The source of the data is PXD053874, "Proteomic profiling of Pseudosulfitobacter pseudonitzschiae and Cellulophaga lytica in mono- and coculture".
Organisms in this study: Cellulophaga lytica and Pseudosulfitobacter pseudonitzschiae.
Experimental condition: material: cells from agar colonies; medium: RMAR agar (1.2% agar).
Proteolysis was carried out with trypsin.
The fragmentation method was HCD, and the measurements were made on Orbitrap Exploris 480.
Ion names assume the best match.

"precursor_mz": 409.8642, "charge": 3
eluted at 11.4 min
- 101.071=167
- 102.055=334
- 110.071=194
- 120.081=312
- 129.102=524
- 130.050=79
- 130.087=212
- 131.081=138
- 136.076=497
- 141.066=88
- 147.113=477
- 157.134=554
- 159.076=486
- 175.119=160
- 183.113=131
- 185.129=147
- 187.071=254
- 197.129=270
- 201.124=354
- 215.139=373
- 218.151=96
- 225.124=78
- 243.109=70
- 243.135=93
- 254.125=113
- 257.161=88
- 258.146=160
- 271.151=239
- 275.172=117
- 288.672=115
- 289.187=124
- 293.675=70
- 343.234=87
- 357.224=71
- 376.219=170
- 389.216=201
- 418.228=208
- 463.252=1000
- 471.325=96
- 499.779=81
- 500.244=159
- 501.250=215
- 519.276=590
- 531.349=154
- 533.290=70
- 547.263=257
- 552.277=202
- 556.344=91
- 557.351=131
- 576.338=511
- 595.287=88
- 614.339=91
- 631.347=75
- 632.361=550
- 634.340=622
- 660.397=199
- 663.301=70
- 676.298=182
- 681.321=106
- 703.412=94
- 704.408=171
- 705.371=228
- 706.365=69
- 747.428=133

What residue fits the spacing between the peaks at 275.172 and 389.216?
For a gap of 114.044, the match is asparagine (N), with residue mass 114.043.

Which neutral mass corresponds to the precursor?
The m/z less the proton mass (1.00728), all multiplied by 3, is 1226.571 Da.

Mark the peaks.
Imm-Q 101.071, Imm-E 102.055, Imm-F 120.081, y1-H2O 129.102, y1-NH3 130.087, Imm-Y 136.076, y1 147.113, b2-NH3 254.125, y2-H2O 257.161, y2-NH3 258.146, b2 271.151, y2 275.172, y3 389.216, b4 547.263, y4 552.277, y5 681.321

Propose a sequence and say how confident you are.
* NRFEEYNQK	99%

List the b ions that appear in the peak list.
b2 and b4.

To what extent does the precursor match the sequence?
Against the calculated m/z of 409.8633, the error is +2.3 ppm.

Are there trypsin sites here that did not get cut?
The count is 1, after R2.

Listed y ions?
y1, y2, y3, y4 and y5.